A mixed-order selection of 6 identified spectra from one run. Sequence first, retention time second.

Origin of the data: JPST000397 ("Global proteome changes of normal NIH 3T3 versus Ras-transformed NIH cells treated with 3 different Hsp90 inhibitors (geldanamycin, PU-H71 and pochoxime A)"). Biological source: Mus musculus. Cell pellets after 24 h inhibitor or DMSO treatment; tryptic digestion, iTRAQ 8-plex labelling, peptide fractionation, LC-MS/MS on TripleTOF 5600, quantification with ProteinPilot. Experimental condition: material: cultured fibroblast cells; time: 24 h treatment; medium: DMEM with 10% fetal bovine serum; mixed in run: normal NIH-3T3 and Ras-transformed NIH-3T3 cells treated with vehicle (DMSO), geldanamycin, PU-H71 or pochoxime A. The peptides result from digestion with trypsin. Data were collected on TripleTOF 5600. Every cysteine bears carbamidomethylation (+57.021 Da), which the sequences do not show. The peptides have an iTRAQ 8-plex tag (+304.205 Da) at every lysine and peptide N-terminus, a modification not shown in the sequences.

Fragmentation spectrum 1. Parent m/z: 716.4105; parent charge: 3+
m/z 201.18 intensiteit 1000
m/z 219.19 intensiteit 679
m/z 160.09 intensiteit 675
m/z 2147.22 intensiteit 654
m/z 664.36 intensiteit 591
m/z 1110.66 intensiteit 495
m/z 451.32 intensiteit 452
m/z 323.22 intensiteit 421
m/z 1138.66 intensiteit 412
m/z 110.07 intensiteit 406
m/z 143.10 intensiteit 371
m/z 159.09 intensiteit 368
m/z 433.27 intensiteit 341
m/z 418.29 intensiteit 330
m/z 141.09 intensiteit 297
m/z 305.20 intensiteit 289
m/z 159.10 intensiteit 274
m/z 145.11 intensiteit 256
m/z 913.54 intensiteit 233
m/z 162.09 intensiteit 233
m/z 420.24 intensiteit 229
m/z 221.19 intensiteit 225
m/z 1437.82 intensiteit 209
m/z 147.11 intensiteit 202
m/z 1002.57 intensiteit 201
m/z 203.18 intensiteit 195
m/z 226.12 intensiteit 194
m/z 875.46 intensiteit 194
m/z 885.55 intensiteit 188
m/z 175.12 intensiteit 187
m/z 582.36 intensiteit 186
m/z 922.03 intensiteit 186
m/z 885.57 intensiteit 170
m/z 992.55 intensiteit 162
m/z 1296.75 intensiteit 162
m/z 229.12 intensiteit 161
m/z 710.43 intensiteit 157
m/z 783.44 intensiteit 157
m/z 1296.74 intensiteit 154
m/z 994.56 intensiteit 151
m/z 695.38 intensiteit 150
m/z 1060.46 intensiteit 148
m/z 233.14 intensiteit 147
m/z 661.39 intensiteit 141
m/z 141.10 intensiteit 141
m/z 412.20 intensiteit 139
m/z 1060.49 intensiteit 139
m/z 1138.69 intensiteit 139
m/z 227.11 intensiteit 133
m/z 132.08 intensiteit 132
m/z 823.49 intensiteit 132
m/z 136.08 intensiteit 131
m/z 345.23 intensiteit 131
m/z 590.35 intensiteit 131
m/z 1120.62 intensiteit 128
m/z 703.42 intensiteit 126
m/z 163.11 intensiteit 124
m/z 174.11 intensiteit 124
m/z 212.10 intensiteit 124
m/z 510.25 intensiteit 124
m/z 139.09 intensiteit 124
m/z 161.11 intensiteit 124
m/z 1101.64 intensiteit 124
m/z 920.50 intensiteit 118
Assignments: 451.32 y1 +K, 582.36 y2 +M, 710.43 y3 +Q, 823.49 y4 +I, 433.27 b1 +Q, 703.42 b3 +NR, 913.54 b5 +PI, 1138.66 b7 +PQ, 1437.82 b9 +WI, 783.44 b10^2+ +Q, 992.55 y5-17, 1120.62 y6-17, 2147.22 parent, 159.09 imm. W
Suggested sequence: QNRPIPQWIQMK - confident
Elution time: 31.6 minutes

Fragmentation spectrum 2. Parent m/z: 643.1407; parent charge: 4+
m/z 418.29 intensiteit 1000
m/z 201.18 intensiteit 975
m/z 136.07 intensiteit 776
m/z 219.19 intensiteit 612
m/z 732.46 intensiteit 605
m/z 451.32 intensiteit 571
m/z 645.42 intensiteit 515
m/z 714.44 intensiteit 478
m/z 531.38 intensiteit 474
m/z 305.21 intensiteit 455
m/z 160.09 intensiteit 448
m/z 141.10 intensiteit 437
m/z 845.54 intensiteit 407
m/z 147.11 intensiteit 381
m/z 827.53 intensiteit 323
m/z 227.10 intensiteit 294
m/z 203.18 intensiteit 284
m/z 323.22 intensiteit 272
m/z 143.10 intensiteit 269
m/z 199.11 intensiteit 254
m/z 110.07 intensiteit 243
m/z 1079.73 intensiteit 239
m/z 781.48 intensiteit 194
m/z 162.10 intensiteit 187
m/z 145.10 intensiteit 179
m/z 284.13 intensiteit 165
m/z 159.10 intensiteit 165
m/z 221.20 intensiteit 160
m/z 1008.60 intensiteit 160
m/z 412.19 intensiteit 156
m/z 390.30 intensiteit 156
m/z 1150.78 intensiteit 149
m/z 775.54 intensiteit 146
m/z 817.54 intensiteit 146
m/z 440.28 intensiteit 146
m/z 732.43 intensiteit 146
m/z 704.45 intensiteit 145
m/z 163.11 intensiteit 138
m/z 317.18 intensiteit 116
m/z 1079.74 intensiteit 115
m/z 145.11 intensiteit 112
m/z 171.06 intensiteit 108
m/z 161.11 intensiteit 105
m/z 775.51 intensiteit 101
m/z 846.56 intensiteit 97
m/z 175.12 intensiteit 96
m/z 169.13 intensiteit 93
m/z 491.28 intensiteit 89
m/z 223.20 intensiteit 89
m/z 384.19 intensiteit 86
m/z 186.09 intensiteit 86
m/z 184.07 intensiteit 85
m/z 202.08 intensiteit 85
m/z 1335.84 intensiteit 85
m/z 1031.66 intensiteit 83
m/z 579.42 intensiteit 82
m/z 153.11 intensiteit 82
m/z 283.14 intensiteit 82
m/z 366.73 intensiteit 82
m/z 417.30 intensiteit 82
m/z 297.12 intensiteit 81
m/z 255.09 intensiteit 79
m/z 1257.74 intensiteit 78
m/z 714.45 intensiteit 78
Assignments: 451.32 y1 +K, 1079.74 y4 +PVK, 1150.78 y5 +A, 1335.84 y7 +GQ, 781.48 y9^2+ +PE, 418.29 b1 +L, 531.38 b2 +I, 645.42 b3 +N, 732.46 b4 +S, 845.54 b5 +L, 1008.60 b6 +Y, 714.45 b4-18, 827.53 b5-18, 390.30 a1, 284.13 internal PEG, 412.19 internal PEGQ, 136.07 imm. Y, 305.21 whole tag
Suggested sequence: LINSLYPEGQAPVKK - confident
Elution time: 33.1 minutes

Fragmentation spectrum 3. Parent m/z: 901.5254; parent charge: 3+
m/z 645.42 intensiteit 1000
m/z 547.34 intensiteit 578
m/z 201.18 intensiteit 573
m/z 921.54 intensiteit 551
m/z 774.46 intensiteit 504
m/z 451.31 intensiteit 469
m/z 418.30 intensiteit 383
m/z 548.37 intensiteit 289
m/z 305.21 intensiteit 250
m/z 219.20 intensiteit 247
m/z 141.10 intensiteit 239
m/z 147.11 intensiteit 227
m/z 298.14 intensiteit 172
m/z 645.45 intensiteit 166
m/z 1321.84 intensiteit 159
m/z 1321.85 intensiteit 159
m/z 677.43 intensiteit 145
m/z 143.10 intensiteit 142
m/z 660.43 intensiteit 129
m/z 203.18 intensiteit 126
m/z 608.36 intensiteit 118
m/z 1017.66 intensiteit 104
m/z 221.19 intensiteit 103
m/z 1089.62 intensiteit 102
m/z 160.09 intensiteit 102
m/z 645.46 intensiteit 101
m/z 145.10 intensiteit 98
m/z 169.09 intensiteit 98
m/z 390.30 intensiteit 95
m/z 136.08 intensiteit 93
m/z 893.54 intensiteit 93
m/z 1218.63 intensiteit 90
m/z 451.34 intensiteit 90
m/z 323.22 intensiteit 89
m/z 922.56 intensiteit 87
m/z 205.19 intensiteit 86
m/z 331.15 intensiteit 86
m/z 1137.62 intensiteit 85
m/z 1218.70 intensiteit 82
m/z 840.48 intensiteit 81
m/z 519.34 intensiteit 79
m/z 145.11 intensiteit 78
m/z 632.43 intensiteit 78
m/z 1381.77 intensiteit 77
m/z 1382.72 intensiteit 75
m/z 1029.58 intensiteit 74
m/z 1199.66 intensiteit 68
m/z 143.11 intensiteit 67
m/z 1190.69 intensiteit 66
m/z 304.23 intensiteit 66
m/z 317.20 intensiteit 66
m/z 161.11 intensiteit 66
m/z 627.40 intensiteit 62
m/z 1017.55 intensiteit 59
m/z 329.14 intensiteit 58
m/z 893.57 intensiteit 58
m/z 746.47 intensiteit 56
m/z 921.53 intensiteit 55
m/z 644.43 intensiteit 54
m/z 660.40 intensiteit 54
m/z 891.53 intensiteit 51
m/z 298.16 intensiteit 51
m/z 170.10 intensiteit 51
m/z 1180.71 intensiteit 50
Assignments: 451.31 y1 +K, 548.37 y2 +P, 645.42 y3 +P, 323.22 y3^2+, 1321.84 y6 +PFK, 891.53 y10^2+, 418.30 b1 +I, 547.34 b2 +E, 660.43 b3 +I, 774.46 b4 +N, 921.53 b5 +F, 1089.62 b7 +PA, 1029.58 b12^2+, 390.30 a1, 519.34 a2, 632.43 a3, 746.47 a4, 893.54 a5, 298.14 internal PAE, 677.43 internal PFK, 136.08 imm. Y, 305.21 whole tag
Suggested sequence: IEINFPAEYPFKPPK - confident
Elution time: 40.9 minutes

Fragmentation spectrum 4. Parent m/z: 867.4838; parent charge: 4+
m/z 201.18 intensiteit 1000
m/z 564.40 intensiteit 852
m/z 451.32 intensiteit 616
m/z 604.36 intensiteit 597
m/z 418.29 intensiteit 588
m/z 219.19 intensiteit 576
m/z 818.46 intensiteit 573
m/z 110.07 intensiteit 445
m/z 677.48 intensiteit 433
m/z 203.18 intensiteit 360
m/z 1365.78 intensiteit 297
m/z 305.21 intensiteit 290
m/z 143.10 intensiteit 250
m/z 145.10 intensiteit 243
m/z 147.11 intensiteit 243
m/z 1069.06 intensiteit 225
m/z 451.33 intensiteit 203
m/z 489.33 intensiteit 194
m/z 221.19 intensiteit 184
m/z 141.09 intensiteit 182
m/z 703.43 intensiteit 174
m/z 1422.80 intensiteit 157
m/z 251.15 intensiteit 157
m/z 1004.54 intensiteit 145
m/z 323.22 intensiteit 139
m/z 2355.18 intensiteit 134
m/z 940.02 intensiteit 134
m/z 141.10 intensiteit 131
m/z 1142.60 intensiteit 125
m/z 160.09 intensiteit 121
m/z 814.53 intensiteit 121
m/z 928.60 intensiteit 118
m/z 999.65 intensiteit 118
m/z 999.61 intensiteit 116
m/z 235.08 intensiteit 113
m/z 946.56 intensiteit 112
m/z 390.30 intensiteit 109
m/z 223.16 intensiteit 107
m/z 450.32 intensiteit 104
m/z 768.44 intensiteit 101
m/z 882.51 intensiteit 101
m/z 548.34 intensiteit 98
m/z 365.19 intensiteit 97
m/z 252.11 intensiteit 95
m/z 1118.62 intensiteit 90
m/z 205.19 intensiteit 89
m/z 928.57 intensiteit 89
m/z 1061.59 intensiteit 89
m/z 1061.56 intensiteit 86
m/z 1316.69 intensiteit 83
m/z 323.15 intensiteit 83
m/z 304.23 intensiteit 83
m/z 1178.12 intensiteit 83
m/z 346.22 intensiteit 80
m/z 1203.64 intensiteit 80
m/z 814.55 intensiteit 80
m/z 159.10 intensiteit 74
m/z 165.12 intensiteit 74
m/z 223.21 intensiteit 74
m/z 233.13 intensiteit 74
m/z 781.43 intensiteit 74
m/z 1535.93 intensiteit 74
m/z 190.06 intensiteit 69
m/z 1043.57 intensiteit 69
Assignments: 451.32 y1 +K, 564.40 y2 +I, 677.48 y3 +L, 814.55 y4 +H, 928.60 y5 +N, 999.61 y6 +A, 418.29 b1 +L, 489.33 b2 +A, 604.36 b3 +D, 703.43 b4 +V, 818.46 b5 +D, 1365.78 b7 +KD, 1422.80 b8 +G, 768.44 b9^2+ +L, 882.51 b11^2+ +LD, 940.02 b12^2+ +D, 1004.54 b13^2+ +E, 1069.06 b14^2+ +E, 1142.60 b15^2+ +F, 2355.18 b16 +A, 1178.12 b16^2+, 548.34 y7-17^2+, 390.30 a1, 223.16 internal HL-28, 251.15 internal HL, 365.19 internal NHL, 110.07 imm. H, 305.21 whole tag
Suggested sequence: LADVDKDGLLDDEEFALANHLIK - confident
Elution time: 46.0 minutes

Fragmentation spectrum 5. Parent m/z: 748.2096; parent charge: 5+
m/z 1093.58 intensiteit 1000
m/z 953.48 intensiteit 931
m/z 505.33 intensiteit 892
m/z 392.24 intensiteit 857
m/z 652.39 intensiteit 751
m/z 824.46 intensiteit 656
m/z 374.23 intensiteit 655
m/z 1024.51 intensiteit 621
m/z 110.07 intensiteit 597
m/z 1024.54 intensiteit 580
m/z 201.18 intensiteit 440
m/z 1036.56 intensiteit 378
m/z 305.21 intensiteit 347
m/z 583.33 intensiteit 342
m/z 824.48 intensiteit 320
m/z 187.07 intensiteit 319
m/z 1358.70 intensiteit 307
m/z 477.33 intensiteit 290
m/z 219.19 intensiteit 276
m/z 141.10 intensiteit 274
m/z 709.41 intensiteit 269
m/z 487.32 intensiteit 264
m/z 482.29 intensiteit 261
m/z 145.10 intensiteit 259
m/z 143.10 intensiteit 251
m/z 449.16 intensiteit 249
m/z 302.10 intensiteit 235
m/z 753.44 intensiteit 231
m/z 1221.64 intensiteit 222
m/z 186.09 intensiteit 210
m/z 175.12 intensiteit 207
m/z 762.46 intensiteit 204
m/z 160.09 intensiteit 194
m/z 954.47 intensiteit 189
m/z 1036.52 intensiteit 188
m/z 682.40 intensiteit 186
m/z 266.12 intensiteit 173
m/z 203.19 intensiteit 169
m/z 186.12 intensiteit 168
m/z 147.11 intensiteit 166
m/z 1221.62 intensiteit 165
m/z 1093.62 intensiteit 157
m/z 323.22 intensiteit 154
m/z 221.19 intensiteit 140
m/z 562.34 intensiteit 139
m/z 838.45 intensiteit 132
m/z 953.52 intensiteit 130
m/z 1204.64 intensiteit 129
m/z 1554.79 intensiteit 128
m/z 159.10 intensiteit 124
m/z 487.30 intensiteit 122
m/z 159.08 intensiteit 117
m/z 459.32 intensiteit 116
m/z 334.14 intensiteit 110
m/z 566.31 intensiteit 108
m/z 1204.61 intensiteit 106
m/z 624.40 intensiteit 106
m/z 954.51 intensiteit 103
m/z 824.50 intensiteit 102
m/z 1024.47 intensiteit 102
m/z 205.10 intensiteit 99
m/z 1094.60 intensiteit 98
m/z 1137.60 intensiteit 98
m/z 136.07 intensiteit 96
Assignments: 175.12 y1 +R, 482.29 y4 +GHI, 583.33 y5 +T, 682.40 y6 +V, 753.44 y7 +A, 824.48 y8 +A, 1036.56 y10 +PD, 1093.58 y11 +G, 1221.64 y12 +Q, 1358.70 y13 +H, 1554.79 y15 +PV, 392.24 b1 +S, 505.33 b2 +I, 652.39 b3 +F, 709.41 b4 +G, 838.45 b5 +E, 953.48 b6 +D, 1024.54 b7 +A, 1137.60 b8 +L, 566.31 y5-17, 1204.61 y12-17, 487.32 b2-18, 477.33 a2, 624.40 a3, 159.08 internal TG, 186.09 internal AN, 187.07 internal GE, 205.10 internal FG, 266.12 internal HQ, 302.10 internal GED, 334.14 internal FGE, 449.16 internal FGED, 762.46 internal SIEK, 110.07 imm. H
Suggested sequence: SIFGEDALANVSIEKPVHQGPDAAVTGHIR - confident
Elution time: 36.0 minutes

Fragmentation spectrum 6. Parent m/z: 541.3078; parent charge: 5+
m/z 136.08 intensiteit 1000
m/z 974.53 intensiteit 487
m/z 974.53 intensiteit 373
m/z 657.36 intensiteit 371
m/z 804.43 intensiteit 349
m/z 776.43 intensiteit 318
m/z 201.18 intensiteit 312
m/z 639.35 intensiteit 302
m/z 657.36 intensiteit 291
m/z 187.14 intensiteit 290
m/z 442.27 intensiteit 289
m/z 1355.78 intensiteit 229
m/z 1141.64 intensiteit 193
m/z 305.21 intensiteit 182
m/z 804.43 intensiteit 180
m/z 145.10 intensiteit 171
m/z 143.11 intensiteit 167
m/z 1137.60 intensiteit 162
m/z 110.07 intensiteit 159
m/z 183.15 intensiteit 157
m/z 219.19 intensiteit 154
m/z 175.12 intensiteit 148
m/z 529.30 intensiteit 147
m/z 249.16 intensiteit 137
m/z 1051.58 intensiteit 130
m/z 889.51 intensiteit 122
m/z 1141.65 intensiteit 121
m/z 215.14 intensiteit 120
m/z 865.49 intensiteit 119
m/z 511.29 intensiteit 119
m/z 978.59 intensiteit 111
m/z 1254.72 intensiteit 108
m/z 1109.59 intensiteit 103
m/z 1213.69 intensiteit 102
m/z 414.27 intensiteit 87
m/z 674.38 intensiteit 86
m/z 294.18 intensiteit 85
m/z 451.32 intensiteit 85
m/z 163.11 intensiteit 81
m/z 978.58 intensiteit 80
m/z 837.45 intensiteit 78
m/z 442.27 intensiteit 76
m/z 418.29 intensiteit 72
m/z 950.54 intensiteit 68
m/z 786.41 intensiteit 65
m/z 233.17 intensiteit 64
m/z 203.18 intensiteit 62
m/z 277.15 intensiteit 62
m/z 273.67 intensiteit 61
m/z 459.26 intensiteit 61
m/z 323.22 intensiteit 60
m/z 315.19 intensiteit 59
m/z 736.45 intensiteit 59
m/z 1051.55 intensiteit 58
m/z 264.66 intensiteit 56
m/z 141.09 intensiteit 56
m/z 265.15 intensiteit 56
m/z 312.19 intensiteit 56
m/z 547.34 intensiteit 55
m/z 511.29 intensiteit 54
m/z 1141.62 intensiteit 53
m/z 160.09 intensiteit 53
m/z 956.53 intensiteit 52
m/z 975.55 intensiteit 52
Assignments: 175.12 y1 +R, 736.45 y3 +KE, 865.49 y4 +E, 978.59 y5 +L, 1141.65 y6 +Y, 1254.72 y7 +L, 1355.78 y8 +T, 442.27 b1 +H, 529.30 b2 +S, 265.15 b2^2+, 657.36 b3 +Q, 804.43 b4 +F, 459.26 b5^2+ +I, 974.53 b6 +G, 1137.60 b7 +Y, 511.29 b2-18, 639.35 b3-18, 786.41 b4-18, 956.53 b6-18, 414.27 a1, 776.43 a4, 187.14 internal IT-28, 215.14 internal IT, 249.16 internal LY-28, 277.15 internal LY, 312.19 internal PIT, 110.07 imm. H, 136.08 imm. Y, 305.21 whole tag
Suggested sequence: HSQFIGYPITLYLEKER - confident
Elution time: 39.9 minutes